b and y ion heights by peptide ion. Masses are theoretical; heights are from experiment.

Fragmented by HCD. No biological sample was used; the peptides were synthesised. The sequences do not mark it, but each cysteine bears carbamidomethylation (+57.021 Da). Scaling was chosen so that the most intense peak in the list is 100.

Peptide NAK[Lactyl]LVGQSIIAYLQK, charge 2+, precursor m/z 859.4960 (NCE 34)
1. 147.113|11 y1
2. 186.087|7 b2
3. 275.171|7 y2
4. 386.203|100 b3
5. 388.255|12 y3
6. 499.287|17 b4
7. 551.319|20 y4
8. 598.356|6 b5
9. 622.356|18 y5
10. 735.440|10 y6
11. 848.524|4 y7
12. 935.556|8 y8
13. 1063.615|3 y9
14. 1120.636|26 y10
15. 1219.704|20 y11
16. 1332.789|11 y12

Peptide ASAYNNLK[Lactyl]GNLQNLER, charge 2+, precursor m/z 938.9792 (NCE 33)
1. 159.076|3 b2
2. 175.119|20 y1
3. 230.114|7 b3
4. 304.162|10 y2
5. 393.177|2 b4
6. 417.246|7 y3
7. 507.220|1 b5
8. 531.289|15 y4
9. 572.309|2 y9++
10. 621.263|2 b6
11. 659.347|15 y5
12. 734.347|4 b7
13. 772.431|11 y6
14. 886.474|12 y7
15. 943.496|100 y8
16. 1143.612|75 y9
17. 1256.696|22 y10
18. 1370.739|19 y11
19. 1484.782|19 y12
20. 1647.845|1 y13

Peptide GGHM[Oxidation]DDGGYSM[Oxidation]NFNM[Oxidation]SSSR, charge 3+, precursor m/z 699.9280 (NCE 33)
1. 115.050|1 b2
2. 175.119|20 y1
3. 252.109|31 b3
4. 262.151|18 y2
5. 292.129|2 y5++
6. 343.614|2 b7++
7. 349.150|3 y6++
8. 349.183|29 y3
9. 372.124|4 b8++
10. 399.145|13 b4
11. 422.685|4 y7++
12. 436.215|66 y4
13. 453.656|4 b9++
14. 497.172|8 b10++
15. 514.171|9 b5
16. 553.224|3 y9++
17. 570.690|4 b11++
18. 583.250|39 y5
19. 627.711|2 b12++
20. 629.198|19 b6
21. 686.220|12 b7
22. 697.293|100 y6
23. 701.245|4 b13++
24. 743.241|63 b8
25. 844.362|42 y7
26. 906.305|52 b9
27. 958.405|56 y8
28. 993.337|24 b10
29. 1105.440|9 y9
30. 1140.372|7 b11
31. 1192.472|5 y10
32. 1254.415|8 b12

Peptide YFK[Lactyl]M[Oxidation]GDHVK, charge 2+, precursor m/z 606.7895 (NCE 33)
1. 147.113|37 y1
2. 246.181|18 y2
3. 311.139|22 b2
4. 383.240|42 y3
5. 451.724|35 y7++
6. 484.203|9 b7++
7. 498.267|7 y4
8. 511.255|36 b3
9. 525.258|34 y8++
10. 555.289|46 y5
11. 702.324|65 y6
12. 902.440|100 y7
13. 967.398|8 b7
14. 1049.508|25 y8
15. 1066.466|5 b8

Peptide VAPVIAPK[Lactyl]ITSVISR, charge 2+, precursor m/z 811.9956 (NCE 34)
1. 171.113|7 b2
2. 175.119|23 y1
3. 262.151|2 y2
4. 268.166|17 b3
5. 367.234|8 b4
6. 375.235|3 y3
7. 480.318|4 b5
8. 536.822|21 y9++
9. 551.355|3 b6
10. 561.336|3 y5
11. 572.340|2 y10++
12. 662.383|6 y6
13. 775.467|6 y7
14. 975.583|3 y8
15. 1072.636|100 y9
16. 1143.673|57 y10
17. 1256.757|26 y11
18. 1355.826|4 y12

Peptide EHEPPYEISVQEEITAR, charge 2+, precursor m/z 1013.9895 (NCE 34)
1. 175.119|37 y1
2. 267.109|62 b2
3. 396.151|41 b3
4. 460.288|6 y4
5. 767.891|6 y13++
6. 816.417|100 y14++
7. 846.432|21 y7
8. 945.500|6 y8
9. 1032.532|51 y9
10. 1145.616|27 y10
11. 1274.659|28 y11
12. 1437.722|13 y12
13. 1534.775|25 y13
14. 1631.828|83 y14